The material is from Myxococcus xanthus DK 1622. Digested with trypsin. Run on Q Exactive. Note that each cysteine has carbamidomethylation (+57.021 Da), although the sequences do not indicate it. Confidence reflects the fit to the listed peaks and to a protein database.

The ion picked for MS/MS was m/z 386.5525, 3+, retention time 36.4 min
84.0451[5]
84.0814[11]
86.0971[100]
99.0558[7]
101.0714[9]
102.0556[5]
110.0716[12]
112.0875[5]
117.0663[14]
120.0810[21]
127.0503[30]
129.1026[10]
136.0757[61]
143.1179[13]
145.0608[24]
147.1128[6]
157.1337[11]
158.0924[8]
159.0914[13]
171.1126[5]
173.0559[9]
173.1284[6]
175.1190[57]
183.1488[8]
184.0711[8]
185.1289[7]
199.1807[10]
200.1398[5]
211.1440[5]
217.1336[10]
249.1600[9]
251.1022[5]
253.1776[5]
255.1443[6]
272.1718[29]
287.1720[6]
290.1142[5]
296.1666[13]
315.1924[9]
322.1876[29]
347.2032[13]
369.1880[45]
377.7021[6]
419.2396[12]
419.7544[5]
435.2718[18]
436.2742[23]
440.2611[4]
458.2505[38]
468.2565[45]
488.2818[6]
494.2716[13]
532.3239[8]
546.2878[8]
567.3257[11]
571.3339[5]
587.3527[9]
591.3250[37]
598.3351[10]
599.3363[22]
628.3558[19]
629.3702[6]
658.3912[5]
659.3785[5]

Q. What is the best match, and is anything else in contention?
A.
* RPDVVPFTAR, probability 99%

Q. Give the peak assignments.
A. 175.1190 = y1, 347.2032 = y3, 494.2716 = y4, 591.3250 = y5, 296.1666 = y5^2+, 369.1880 = b3, 468.2565 = b4, 567.3257 = b5, 158.0924 = y1-NH3, 440.2611 = a4, 112.0875 = Imm-R-NH3, 120.0810 = Imm-F